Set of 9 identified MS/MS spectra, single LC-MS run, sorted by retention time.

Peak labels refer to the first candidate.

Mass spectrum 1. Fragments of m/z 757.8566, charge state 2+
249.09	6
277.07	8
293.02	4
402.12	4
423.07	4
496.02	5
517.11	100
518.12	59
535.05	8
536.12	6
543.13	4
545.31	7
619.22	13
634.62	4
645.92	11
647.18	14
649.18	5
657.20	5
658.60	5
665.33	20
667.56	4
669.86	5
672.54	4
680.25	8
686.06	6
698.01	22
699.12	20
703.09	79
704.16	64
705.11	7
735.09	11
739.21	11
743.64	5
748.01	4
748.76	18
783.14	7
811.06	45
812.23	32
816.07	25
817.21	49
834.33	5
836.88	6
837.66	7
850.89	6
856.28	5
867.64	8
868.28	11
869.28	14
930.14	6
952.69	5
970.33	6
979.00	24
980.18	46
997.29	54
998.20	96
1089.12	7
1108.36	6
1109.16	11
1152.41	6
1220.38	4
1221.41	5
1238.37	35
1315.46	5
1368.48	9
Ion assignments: [(249.09, "a2"), (277.07, "b2"), (517.11, "y5"), (535.05, "b4"), (619.22, "y11 2+"), (645.92, "y6"), (680.25, "b5-H2O"), (686.06, "y7-NH3"), (698.01, "b5"), (703.09, "y7"), (783.14, "a6"), (811.06, "b6"), (816.07, "y8"), (868.28, "b7"), (979.00, "y9 or b8-H2O"), (997.29, "b8"), (1108.36, "y10"), (1238.37, "b11")]
Candidate: LYEEYLGEPGSEK as its M+1 isotope
Conf.: 0.99
Runners-up: none in contention
PTMs: none | Backbone bonds with an ion: 8 of 12 | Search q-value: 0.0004 | Neutral mass: 1513.699 Da (M+1 peak) | Residues whose order the peaks leave open: L1-Y2, P9-S11, E12-K13

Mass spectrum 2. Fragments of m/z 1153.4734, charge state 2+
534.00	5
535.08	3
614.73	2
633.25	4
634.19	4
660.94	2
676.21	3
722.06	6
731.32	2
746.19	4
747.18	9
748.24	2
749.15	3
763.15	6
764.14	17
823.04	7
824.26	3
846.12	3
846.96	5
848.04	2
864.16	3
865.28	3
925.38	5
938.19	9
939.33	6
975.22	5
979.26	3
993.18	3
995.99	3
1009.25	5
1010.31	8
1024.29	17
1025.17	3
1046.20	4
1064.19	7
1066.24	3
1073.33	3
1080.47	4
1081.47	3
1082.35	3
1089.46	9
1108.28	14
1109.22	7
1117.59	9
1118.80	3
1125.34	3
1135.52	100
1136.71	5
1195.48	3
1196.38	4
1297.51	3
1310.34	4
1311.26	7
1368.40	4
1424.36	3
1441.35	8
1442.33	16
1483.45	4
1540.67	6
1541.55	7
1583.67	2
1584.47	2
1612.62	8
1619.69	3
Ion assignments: [(534.00, "y6"), (676.21, "b6-H2O"), (722.06, "y8"), (747.18, "b7-H2O"), (823.04, "y9"), (846.12, "b8-H2O"), (864.16, "b8"), (938.19, "y10"), (939.33, "y10 iso1"), (1009.25, "y11"), (1082.35, "a10"), (1310.34, "y14"), (1424.36, "y15-NH3"), (1441.35, "y15")]
Candidate: NAEESYAVMDDAADTGMSGGSAR as its M+1 isotope
Conf.: 0.85
Runners-up: N(deam)AEESYAVMDDAADTGMSGGSAR (prob. 0.10)
PTMs: none | Backbone bonds with an ion: 7 of 22 | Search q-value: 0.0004 | Neutral mass: 2304.932 Da (M+1 peak) | Residues whose order the peaks leave open: N1-V8, D10-A12, G16-M17, S18-R23

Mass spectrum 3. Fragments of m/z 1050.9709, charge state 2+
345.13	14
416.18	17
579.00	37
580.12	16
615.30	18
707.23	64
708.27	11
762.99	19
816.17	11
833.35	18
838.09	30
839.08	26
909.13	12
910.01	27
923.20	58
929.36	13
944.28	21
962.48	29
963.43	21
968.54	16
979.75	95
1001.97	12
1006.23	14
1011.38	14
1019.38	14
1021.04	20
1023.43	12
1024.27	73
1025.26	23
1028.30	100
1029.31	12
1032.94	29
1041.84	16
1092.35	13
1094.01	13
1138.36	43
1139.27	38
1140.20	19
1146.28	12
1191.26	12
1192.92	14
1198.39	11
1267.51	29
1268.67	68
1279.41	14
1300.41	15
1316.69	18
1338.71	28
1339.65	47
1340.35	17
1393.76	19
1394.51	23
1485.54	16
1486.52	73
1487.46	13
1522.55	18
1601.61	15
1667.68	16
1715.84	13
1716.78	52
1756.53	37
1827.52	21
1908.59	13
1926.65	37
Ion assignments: [(345.13, "y3"), (416.18, "y4"), (579.00, "y5"), (580.12, "y5 iso1"), (615.30, "b6"), (707.23, "y6"), (708.27, "y6 iso1"), (816.17, "b8-NH3"), (833.35, "b8"), (838.09, "y7"), (909.13, "y8"), (923.20, "y16 2+"), (944.28, "b9-H2O"), (962.48, "b9"), (963.43, "b9 iso1"), (979.75, "y17 2+"), (1024.27, "y9"), (1025.26, "y9 iso1"), (1138.36, "y10"), (1139.27, "y10 iso1"), (1191.26, "b11"), (1267.51, "y11"), (1338.71, "y12"), (1485.54, "y13"), (1827.52, "y16-NH3"), (1908.59, "b18-NH3")]
Candidate: AALEN(deam)DFAENDAMQYAAVR as its M+1 isotope
Conf.: 0.90
Runners-up: none in contention
PTMs: deamidation on N5 | Backbone bonds with an ion: 13 of 18 | Neutral mass: 2099.927 Da (M+1 peak) | Residues whose order the peaks leave open: E4-D6, A17-R19

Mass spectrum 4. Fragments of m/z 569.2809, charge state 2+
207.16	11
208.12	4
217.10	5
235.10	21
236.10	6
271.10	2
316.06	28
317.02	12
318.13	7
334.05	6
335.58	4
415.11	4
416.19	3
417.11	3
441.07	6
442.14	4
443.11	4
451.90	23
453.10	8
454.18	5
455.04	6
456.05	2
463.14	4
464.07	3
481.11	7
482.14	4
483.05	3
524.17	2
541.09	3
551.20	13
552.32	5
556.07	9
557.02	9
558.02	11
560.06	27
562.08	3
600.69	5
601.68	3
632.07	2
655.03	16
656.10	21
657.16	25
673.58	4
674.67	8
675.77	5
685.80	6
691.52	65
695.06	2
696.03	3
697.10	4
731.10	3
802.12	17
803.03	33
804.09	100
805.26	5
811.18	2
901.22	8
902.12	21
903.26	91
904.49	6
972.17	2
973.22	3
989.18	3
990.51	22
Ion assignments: [(207.16, "a2"), (235.10, "b2"), (316.06, "b3-H2O"), (334.05, "b3"), (441.07, "y3"), (463.14, "b4-H2O"), (481.11, "b4"), (556.07, "y4"), (560.06, "prec-NH3 2+"), (562.08, "b5-H2O"), (655.03, "y5"), (695.06, "b6"), (802.12, "y6"), (901.22, "y7"), (989.18, "b8")]
Candidate: FSVFVDYMK as its M+2 isotope
Conf.: 0.99
Runners-up: none in contention
PTMs: none | Backbone bonds with an ion: 6 of 8 | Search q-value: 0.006 | Neutral mass: 1136.547 Da (M+2 peak) | Residues whose order the peaks leave open: F1-S2, Y7-M8

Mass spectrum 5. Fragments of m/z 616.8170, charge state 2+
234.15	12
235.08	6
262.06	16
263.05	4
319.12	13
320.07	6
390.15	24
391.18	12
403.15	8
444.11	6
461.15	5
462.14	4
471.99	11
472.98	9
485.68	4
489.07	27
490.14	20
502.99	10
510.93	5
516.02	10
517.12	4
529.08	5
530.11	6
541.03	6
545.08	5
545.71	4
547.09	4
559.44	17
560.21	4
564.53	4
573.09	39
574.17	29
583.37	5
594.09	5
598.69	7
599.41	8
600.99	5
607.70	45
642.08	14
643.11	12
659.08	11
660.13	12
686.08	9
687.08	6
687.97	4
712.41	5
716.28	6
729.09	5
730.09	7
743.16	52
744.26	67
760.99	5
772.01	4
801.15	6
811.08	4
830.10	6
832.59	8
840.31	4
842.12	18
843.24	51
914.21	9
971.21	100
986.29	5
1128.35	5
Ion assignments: [(234.15, "a2"), (262.06, "b2"), (319.12, "b3"), (390.15, "b4"), (403.15, "y2"), (461.15, "a5"), (471.99, "b5-NH3"), (485.68, "y9 2+"), (489.07, "b5"), (516.02, "y3"), (517.12, "y3 iso1"), (529.08, "b6-NH3"), (559.44, "y10 2+"), (573.09, "y4"), (642.08, "b7-NH3"), (659.08, "b7"), (686.08, "y5"), (716.28, "b8"), (743.16, "y6"), (842.12, "y7")]
Candidate: NFGAVGIGLC(nem)R as its M+1 isotope
Conf.: 0.98
Runners-up: none in contention
PTMs: N-ethylmaleimide on C10 | Backbone bonds with an ion: 9 of 10 | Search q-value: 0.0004 | Neutral mass: 1231.619 Da (M+1 peak) | Residues whose order the peaks leave open: C10-R11

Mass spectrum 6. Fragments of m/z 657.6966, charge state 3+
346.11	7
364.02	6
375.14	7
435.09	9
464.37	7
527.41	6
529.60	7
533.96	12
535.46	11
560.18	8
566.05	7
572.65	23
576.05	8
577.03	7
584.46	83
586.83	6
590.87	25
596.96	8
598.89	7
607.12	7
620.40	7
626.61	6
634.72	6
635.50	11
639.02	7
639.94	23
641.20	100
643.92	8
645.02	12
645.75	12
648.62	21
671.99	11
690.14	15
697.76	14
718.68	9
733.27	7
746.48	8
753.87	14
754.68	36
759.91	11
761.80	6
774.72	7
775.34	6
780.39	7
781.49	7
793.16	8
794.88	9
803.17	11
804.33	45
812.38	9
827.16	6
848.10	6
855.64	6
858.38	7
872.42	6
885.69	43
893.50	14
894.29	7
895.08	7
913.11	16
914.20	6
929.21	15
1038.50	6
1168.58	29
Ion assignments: [(560.18, "b5-NH3"), (584.46, "y10 2+"), (590.87, "y15 3+"), (641.20, "y11 2+"), (697.76, "y12 2+"), (754.68, "y13 2+"), (804.33, "y14 2+"), (885.69, "y15 2+"), (929.21, "y16 2+")]
Candidate: LSYVNLIPYNPVAEHIK as its M+1 isotope
Conf.: 0.95
Runners-up: none in contention
PTMs: none | Backbone bonds with an ion: 7 of 16 | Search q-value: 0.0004 | Neutral mass: 1970.068 Da (M+1 peak) | Residues whose order the peaks leave open: P8-K17

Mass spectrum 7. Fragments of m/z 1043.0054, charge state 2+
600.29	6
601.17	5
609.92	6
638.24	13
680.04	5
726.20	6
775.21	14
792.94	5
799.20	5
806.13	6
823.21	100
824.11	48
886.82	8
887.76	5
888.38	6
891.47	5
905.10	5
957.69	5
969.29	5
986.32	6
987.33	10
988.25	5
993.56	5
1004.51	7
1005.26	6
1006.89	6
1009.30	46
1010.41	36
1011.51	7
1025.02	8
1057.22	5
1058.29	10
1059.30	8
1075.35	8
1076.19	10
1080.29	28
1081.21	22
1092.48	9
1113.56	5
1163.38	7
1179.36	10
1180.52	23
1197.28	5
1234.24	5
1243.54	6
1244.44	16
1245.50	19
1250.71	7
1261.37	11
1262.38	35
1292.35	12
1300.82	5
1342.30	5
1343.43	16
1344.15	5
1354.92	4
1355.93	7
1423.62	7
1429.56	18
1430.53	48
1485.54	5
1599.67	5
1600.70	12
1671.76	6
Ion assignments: [(638.24, "b7-NH3"), (726.20, "y6"), (806.13, "y7-NH3"), (823.21, "y7"), (824.11, "y7 iso1"), (888.38, "b9-NH3"), (986.32, "b10-H2O"), (987.33, "b10-NH3"), (988.25, "b10-NH3 iso1"), (1009.30, "y8"), (1010.41, "y8 iso1"), (1058.29, "b11-NH3"), (1059.30, "b11-NH3 iso1"), (1075.35, "b11"), (1080.29, "y9"), (1081.21, "y9 iso1"), (1179.36, "y10"), (1243.54, "b12-H2O"), (1244.44, "b12-NH3"), (1261.37, "b12"), (1429.56, "y12"), (1599.67, "y14")]
Candidate: LGNEAGISYVAWPTFDESK as its M+1 isotope
Conf.: 0.98
Runners-up: none in contention
PTMs: none | Backbone bonds with an ion: 7 of 18 | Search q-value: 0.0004 | Neutral mass: 2083.996 Da (M+1 peak) | Residues whose order the peaks leave open: L1-A5, G6-I7, S8-Y9, T14-K19

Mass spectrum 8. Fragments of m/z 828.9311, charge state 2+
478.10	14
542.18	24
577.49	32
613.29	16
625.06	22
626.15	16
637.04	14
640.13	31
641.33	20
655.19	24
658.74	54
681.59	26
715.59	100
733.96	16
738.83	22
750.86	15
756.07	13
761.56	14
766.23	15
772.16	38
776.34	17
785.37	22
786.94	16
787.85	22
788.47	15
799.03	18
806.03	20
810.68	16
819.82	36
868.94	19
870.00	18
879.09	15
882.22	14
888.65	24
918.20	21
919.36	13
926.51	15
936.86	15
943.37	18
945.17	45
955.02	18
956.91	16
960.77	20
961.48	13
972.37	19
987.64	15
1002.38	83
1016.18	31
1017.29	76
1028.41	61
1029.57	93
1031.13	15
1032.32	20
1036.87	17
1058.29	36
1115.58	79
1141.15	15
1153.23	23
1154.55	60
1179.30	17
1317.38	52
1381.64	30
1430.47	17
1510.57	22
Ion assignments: [(478.10, "y4"), (577.49, "y9 2+"), (625.06, "y5"), (640.13, "b5"), (658.74, "y10 2+"), (715.59, "y11 2+"), (772.16, "y12 2+"), (918.20, "b7"), (919.36, "b7 iso1"), (1016.18, "y8"), (1153.23, "y9")]
Candidate: ILIYHFMLFSDEK as its M+1 isotope
Conf.: 0.99
Runners-up: none in contention
PTMs: none | Backbone bonds with an ion: 8 of 12 | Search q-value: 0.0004 | Neutral mass: 1655.848 Da (M+1 peak) | Residues whose order the peaks leave open: F6-M7, S10-K13

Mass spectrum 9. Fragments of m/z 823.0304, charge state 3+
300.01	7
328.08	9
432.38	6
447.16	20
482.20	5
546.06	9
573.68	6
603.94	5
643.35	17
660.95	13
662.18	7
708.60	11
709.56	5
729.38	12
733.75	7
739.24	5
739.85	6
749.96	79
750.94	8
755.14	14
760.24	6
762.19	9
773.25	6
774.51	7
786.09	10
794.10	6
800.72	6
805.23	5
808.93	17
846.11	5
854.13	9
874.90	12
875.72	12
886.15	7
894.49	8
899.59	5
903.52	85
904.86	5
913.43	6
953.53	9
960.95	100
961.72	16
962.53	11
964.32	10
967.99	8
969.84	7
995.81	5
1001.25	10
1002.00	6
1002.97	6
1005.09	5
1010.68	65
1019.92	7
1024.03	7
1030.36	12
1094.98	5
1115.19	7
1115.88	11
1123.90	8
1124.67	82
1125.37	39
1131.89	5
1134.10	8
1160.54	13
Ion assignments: [(447.16, "b3"), (603.94, "b10 2+"), (643.35, "b5-H2O"), (739.24, "y6"), (749.96, "y19 3+"), (762.19, "y13 2+"), (854.13, "y7"), (874.90, "y15 2+"), (894.49, "y16-H2O 2+"), (903.52, "y16 2+"), (953.53, "y8"), (960.95, "y17 2+"), (1010.68, "y18 2+"), (1094.98, "b19 2+"), (1124.67, "y19 2+")]
Candidate: FAC(nem)VDGPEFDGHLVDFDQAMK as its M+1 isotope
Conf.: 0.99
Runners-up: none in contention
PTMs: N-ethylmaleimide on C3 | Backbone bonds with an ion: 11 of 20 | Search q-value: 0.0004 | Neutral mass: 2466.069 Da (M+1 peak) | Residues whose order the peaks leave open: F1-A2, P7-E8, F9-D10, G11-L13, F16-A19, M20-K21

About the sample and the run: Proteins were digested with trypsin. MS2 spectra: CID, acquired on Orbitrap Fusion Lumos. Fragments were measured at unit resolution, so match them within 0.5 m/z.